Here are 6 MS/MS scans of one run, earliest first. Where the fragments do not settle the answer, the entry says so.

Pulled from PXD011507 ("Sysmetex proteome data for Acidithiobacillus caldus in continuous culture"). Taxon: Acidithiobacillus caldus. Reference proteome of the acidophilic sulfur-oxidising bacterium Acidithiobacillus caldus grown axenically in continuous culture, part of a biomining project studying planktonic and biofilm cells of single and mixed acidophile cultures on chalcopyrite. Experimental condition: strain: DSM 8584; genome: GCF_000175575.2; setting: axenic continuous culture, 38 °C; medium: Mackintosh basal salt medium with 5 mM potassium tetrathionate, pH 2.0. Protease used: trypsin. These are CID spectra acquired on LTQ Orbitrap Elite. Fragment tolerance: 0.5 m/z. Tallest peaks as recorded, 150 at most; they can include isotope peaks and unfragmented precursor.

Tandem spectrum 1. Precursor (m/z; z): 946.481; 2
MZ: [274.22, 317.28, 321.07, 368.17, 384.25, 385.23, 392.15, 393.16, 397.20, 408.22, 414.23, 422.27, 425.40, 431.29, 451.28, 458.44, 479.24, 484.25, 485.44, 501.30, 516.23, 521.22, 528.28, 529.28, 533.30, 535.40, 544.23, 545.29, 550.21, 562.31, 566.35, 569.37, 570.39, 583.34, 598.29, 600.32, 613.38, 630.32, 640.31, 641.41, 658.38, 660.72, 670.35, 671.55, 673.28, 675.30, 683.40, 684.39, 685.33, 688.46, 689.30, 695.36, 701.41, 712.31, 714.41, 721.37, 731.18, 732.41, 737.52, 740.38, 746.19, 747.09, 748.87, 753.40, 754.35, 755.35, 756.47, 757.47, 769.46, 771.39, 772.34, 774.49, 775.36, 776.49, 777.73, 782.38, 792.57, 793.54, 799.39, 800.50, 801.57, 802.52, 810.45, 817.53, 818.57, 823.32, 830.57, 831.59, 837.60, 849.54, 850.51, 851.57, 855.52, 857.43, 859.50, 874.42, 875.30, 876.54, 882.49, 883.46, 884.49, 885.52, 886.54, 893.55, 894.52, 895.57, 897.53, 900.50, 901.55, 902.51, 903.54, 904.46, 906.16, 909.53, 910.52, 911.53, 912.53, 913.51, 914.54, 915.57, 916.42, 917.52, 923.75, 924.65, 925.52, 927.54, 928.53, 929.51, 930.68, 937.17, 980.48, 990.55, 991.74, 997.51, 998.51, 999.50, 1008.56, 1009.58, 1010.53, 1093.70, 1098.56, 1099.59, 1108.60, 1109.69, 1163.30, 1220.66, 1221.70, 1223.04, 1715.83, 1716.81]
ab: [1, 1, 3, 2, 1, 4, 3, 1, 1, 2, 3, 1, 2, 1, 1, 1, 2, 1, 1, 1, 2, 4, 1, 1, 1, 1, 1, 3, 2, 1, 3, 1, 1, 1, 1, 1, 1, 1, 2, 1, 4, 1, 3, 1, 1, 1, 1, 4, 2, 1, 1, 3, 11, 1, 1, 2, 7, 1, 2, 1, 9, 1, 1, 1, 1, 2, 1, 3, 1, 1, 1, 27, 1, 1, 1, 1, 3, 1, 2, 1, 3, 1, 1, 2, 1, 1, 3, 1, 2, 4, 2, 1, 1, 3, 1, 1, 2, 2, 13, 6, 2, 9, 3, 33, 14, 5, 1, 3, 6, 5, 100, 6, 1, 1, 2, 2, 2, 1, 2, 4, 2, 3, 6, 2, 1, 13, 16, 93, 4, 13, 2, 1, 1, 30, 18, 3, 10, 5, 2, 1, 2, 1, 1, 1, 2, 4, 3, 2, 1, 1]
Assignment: AAAGENRPDDTPMILYR at M+2 (fairly confident)
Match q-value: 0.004 | Protein: ATP-dependent RNA helicase DeaD (deaD, A0A1E7YSS2)
Annotation:
y5	695.36
y6	792.57
y7	893.55
y8	1008.56
y10	1220.66
y12²⁺	746.19
b7	670.35
b9	882.49
b10	997.51
y6-H2O	774.49
b7 M+1	671.55
y6-H2O M+1	775.36
y6 M+1	793.54
b9 M+1	883.46
y7 M+1	894.52
b10 M+1	998.51
y8 M+1	1009.58
y10 M+1	1221.70

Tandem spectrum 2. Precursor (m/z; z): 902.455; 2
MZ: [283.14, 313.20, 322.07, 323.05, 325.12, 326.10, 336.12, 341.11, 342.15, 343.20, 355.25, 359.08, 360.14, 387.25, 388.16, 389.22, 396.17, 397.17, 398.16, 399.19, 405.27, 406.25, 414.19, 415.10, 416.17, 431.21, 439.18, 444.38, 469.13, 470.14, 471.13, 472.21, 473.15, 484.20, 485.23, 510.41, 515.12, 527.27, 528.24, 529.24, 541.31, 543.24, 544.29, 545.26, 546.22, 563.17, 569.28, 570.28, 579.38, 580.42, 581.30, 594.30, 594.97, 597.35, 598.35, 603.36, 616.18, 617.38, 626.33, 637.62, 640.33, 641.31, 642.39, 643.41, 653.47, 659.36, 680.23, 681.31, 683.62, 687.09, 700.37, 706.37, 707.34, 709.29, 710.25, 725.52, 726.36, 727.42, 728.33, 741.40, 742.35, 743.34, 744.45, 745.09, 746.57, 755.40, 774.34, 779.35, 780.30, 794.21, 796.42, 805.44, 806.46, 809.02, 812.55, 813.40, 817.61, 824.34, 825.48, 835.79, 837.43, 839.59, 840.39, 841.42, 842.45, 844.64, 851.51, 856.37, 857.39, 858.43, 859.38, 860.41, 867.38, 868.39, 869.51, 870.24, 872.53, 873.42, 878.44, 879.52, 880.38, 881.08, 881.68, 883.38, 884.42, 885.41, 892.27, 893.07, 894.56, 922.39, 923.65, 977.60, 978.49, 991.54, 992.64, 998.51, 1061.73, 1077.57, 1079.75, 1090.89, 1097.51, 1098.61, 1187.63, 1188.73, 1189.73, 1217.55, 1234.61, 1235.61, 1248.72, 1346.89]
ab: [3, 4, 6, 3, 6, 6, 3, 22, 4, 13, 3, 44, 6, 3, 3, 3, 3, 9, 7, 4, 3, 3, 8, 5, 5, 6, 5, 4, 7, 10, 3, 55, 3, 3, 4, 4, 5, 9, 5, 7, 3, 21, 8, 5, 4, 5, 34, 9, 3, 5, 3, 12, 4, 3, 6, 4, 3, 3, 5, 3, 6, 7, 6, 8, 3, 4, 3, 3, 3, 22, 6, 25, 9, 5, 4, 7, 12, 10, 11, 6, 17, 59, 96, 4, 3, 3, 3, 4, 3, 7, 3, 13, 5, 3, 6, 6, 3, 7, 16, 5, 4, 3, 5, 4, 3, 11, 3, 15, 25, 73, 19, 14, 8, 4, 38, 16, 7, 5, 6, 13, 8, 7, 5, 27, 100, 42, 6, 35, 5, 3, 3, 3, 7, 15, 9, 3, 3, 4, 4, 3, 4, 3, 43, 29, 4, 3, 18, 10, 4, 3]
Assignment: DTVDGQPVWVHPEAPR at M+1 (confident)
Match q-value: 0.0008 | Protein: UDP-N-acetylmuramoyl-L-alanyl-D-glutamate--2,6-diaminopimelate ligase (murE, A0A1E7YMX4)
Annotation:
y3	343.20
y4	472.21
y5	569.28
y6	706.37
y7	805.44
y8	991.54
y10	1187.63
y10²⁺	594.30
y12²⁺	687.09
y13²⁺	744.45
y15²⁺	844.64
b4	431.21
b6	616.18
b9	998.51
b10	1097.51
b11	1234.61
b5-H2O	470.14
b11-NH3	1217.55
precursor-H2O²⁺	893.07
b5-H2O M+1	471.13
y4 M+1	473.15
y5 M+1	570.28
y6 M+1	707.34
y7 M+1	806.46
y8 M+1	992.64
b10 M+1	1098.61
y10 M+1	1188.73
b11 M+1	1235.61

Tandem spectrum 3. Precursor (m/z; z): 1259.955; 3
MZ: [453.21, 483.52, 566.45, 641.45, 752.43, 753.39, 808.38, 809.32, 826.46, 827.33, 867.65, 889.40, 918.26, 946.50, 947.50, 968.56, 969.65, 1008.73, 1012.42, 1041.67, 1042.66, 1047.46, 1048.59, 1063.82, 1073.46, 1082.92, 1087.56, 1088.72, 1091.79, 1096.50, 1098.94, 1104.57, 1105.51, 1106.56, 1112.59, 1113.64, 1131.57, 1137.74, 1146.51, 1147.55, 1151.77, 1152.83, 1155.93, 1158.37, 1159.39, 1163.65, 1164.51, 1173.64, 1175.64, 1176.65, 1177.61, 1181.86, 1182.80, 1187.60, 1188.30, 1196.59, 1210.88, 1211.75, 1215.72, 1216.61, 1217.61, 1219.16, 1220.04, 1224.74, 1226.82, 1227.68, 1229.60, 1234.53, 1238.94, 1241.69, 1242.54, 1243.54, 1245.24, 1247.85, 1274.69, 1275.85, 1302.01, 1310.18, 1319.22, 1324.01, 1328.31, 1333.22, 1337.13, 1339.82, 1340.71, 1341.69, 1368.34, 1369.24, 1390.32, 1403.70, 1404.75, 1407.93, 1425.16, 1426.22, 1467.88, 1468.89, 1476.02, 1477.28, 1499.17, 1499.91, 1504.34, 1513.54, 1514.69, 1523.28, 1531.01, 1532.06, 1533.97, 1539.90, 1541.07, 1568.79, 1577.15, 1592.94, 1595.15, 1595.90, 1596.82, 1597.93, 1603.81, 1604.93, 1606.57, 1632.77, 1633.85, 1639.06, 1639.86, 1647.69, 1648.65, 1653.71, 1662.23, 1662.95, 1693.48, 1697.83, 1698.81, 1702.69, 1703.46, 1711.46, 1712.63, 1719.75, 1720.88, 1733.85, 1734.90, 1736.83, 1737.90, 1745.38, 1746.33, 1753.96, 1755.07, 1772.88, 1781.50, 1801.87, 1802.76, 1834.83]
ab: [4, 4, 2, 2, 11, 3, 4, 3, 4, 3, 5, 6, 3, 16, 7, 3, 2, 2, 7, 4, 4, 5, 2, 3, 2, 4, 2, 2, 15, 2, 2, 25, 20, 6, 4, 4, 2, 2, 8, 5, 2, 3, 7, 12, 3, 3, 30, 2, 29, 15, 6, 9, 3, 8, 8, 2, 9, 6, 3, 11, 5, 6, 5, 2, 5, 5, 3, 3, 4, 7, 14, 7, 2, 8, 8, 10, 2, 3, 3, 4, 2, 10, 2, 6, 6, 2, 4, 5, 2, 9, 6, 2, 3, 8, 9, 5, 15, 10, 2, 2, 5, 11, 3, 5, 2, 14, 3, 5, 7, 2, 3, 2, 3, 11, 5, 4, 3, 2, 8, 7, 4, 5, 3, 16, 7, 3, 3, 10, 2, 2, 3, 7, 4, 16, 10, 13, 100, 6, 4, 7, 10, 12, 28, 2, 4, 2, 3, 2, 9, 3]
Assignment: SKAPVSQQTNAN(+0.98)LQQGTSTTTTQEVAGTGHWIDYR at M+1 (tentative) / SKAPVSQQTNANLQQGTSTTTTQEVAGTGHWIDYR at M+2 (doubtful) / SKAPVSQQTN(+0.98)ANLQQGTSTTTTQEVAGTGHWIDYR at M+1 (doubtful)
Protein: Conjugal transfer protein TraT (BAE27_11860, A0A1E7YWM8)
Annotation, taking the likeliest candidate:
y3	453.21
y5	752.43
y7	946.50
y8	1047.46
y9	1104.57
y10	1175.64
y11	1274.69
y12	1403.70
y14	1632.77
y15	1733.85
y16	1834.83
y22²⁺	1219.16
y23²⁺	1275.85
y24²⁺	1333.22
y30²⁺	1647.69
y32²⁺	1746.33
y32³⁺	1164.51
b8	826.46
b10	1041.67
b11	1112.59
b30²⁺	1513.54
b32²⁺	1662.95
y9-NH3	1087.56
b33-H2O²⁺	1711.46
y5 M+1	753.39
y7 M+1	947.50
y8 M+1	1048.59
y9 M+1	1105.51
y10 M+1	1176.65
y12 M+1	1404.75
y14 M+1	1633.85
y15 M+1	1734.90

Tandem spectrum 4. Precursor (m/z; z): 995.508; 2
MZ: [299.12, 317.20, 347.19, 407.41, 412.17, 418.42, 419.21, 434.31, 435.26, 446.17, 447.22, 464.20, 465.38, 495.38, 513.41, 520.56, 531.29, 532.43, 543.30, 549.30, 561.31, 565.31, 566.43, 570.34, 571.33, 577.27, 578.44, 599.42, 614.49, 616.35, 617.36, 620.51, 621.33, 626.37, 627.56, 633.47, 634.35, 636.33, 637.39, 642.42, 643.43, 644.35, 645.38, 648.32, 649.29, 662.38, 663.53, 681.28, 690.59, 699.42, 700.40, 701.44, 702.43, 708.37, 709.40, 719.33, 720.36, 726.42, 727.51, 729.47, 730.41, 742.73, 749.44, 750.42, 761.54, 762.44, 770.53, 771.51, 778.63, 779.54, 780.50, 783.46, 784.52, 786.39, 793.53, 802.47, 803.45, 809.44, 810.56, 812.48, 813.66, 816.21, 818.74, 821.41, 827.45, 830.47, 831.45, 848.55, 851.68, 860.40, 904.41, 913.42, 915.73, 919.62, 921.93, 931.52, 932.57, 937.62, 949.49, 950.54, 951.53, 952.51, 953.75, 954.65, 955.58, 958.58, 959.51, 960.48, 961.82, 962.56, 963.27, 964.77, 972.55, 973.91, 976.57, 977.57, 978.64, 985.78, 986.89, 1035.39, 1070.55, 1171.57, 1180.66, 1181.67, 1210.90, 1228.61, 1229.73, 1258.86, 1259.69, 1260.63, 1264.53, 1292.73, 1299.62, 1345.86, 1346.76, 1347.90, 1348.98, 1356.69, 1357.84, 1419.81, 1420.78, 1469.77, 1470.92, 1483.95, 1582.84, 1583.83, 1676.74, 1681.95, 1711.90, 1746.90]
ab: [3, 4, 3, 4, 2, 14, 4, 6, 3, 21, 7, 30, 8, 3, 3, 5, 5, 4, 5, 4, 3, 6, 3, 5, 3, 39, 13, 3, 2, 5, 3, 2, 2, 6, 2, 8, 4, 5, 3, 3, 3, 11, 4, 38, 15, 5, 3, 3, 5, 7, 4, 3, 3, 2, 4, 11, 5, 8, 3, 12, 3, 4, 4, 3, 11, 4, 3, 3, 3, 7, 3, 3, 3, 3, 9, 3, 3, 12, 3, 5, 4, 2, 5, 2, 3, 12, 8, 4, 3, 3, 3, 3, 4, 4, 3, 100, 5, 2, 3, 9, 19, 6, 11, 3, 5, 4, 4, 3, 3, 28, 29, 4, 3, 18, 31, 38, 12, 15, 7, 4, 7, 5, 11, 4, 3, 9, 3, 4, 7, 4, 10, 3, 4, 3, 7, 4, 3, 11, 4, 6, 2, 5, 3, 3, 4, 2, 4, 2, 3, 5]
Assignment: AHVVILGAGTGGM(+15.99)PAAYEMK at M+1 (confident)
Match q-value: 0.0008
Annotation:
y4	570.34
y7	809.44
y10	1070.55
y11	1171.57
y12	1228.61
y13	1299.62
y14	1356.69
y15	1469.77
y17	1681.95
b6	633.47
b8	761.54
b10	919.62
b11	976.57
b13	1180.66
b16	1419.81
b18	1711.90
y11-H2O²⁺	577.27
y19-H2O²⁺	950.54
b11-H2O	958.58
b14-H2O	1259.69
b6 M+1	634.35
b8 M+1	762.44
y7 M+1	810.56
b13 M+1	1181.67
y12 M+1	1229.73
b14-H2O M+1	1260.63
y14 M+1	1357.84
b16 M+1	1420.78
y15 M+1	1470.92

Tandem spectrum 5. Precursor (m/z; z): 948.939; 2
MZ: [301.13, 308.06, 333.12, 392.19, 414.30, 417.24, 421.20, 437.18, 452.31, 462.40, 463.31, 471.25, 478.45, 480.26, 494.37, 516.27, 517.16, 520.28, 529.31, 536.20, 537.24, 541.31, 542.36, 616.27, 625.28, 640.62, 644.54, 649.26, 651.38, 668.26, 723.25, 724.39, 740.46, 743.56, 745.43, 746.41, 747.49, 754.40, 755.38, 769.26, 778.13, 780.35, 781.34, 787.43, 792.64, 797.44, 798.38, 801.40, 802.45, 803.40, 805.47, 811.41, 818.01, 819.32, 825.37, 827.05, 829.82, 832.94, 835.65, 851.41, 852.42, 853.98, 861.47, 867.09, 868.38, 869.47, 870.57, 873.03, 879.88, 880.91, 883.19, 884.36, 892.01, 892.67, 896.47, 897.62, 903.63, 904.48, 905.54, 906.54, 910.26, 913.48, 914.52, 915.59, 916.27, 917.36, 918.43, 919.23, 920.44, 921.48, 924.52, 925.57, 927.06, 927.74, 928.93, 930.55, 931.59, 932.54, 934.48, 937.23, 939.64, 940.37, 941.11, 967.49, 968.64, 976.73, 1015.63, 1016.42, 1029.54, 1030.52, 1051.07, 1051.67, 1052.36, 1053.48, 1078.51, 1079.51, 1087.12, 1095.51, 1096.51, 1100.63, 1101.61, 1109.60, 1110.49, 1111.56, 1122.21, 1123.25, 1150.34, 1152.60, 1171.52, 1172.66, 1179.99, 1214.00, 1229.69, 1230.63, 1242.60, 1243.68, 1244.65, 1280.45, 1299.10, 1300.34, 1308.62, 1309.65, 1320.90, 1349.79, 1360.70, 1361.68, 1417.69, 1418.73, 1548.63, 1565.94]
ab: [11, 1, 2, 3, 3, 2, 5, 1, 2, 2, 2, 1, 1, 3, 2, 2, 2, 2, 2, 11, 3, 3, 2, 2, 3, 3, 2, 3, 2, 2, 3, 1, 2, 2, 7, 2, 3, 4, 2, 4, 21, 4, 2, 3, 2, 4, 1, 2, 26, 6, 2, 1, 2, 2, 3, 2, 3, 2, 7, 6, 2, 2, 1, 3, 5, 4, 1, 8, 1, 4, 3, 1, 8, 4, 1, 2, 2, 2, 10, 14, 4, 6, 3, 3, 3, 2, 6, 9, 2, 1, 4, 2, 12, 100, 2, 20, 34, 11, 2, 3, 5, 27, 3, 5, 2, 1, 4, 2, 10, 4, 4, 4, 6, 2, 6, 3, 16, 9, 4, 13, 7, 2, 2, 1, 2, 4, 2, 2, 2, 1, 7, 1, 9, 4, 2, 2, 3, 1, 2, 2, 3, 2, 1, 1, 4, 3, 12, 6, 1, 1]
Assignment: (+43.01)-ALDHGMEAVQGPWESAR (fairly confident)
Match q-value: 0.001 | Protein: 5-methyltetrahydropteroyltriglutamate--homocysteine methyltransferase (metE, A0A1E7YXM6)
Annotation:
y6	745.43
y7	802.45
y8	930.55
y9	1029.54
y10	1100.63
y11	1229.69
y12	1360.70
y13	1417.69
y14²⁺	778.13
y16²⁺	892.01
b4	480.26
b7	797.44
b8	868.38
b9	967.49
b10	1095.51
b11	1152.60
y8-NH3	913.48
b10-NH3	1078.51
y6 M+1	746.41
b7 M+1	798.38
y7 M+1	803.40
y8-NH3 M+1	914.52
b9 M+1	968.64
y9 M+1	1030.52
b10-NH3 M+1	1079.51
b10 M+1	1096.51
y10 M+1	1101.61
y11 M+1	1230.63
y12 M+1	1361.68

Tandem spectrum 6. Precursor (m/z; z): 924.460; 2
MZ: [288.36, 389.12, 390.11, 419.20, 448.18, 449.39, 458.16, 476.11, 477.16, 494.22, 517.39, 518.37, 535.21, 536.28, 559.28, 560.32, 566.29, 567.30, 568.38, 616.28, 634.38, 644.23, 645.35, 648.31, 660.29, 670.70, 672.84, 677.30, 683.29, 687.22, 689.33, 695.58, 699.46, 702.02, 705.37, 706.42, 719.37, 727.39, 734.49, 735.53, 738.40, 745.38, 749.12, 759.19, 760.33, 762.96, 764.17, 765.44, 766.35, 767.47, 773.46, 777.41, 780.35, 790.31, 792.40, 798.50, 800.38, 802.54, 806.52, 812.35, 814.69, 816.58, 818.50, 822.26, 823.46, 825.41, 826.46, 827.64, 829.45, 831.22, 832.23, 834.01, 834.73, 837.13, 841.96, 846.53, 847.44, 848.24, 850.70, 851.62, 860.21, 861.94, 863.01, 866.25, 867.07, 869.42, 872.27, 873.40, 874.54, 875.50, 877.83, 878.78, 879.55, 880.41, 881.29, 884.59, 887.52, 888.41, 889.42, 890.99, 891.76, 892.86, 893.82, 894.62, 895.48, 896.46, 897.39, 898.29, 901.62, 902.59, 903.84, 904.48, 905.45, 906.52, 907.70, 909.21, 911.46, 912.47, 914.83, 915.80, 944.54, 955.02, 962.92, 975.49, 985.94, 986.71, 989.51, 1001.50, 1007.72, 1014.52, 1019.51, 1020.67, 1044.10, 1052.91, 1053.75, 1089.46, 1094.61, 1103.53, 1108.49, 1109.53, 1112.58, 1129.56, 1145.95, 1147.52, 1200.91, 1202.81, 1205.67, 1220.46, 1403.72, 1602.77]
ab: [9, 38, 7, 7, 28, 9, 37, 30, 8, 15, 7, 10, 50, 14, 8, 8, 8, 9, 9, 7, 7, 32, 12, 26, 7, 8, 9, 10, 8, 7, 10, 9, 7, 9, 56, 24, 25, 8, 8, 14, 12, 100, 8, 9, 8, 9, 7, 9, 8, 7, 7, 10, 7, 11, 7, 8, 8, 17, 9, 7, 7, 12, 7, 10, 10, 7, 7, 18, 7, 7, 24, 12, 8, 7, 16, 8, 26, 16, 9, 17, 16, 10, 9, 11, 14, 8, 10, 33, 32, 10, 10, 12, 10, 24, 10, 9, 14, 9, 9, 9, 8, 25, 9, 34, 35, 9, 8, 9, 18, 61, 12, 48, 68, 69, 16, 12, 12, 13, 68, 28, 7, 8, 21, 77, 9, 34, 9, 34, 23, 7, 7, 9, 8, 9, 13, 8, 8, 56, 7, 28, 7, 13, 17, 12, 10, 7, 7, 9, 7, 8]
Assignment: (+43.01)-AAYWLAQGAQPSDTVAR (fairly confident)
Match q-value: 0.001 | Protein: Small ribosomal subunit protein bS16 (rpsP, A0A1E7YRU7)
Annotation:
y7	745.38
y8	873.40
y9	944.54
y10	1001.50
y11	1129.56
b4	535.21
b6	719.37
b7	847.44
b8	904.48
b9	975.49
b10	1103.53
b15	1602.77
y7-H2O	727.39
y11-NH3	1112.58
b7-H2O	829.45
b5 or y6	648.31
b4 M+1	536.28